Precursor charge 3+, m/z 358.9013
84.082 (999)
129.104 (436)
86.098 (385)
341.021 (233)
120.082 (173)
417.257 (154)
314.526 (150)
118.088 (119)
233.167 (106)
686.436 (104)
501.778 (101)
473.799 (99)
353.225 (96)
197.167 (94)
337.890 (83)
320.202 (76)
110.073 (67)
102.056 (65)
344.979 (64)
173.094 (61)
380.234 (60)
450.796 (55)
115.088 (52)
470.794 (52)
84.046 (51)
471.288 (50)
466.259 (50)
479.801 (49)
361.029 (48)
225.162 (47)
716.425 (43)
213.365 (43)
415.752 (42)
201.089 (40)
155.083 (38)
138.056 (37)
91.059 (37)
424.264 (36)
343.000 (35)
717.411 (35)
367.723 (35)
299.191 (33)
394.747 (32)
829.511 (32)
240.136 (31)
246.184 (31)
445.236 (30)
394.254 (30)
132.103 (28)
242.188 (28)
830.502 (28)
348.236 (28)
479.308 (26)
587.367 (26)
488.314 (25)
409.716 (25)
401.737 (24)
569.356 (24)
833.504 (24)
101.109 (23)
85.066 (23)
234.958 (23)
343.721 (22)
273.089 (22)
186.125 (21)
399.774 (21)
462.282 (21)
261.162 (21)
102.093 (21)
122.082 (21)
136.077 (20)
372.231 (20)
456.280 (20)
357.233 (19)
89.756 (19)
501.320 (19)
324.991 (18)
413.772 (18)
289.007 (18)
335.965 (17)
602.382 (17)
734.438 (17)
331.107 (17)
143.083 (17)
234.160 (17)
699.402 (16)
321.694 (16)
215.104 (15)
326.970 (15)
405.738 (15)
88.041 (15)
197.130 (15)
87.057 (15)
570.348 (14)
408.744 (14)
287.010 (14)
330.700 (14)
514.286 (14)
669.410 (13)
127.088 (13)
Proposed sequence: KLFGKRLNV
Confidence in the match: very high
PTMs: none
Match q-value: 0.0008
Precursor neutral mass: 1073.682 Da
Peak assignments: Imm-K-NH3 = 84.08, Imm-L/I = 86.10, Imm-F = 120.08, y7^2 = 417.26, y1 = 118.09, y6 = 686.44, y8^2 = 473.80, precursor-NH3^3 = 353.23, b8-NH3^2 = 470.79, b8-NH3^2+i = 471.29, b2-NH3 = 225.16, b2 = 242.19, b8^2 = 479.31, y7 = 833.50, a1 = 101.11, y6^2 = 343.72, b3-H2O^2 = 186.13, b3-NH3 = 372.23, b6-NH3^2 = 357.23, y4 = 501.32, b7-NH3^2 = 413.77, y2-NH3 = 215.10, Imm-N = 87.06, y7-NH3^2 = 408.74, y6-NH3 = 669.41

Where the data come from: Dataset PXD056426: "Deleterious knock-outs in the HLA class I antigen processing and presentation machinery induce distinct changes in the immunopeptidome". Source species: Homo sapiens. Experimental condition: strain: HAP1; material: cultured cells; extract: HLA class I immunopeptides (W6/32 immunoprecipitation). Proteolytic digestion was not part of the sample preparation. Spectra from Q Exactive HF, fragmentation method HCD.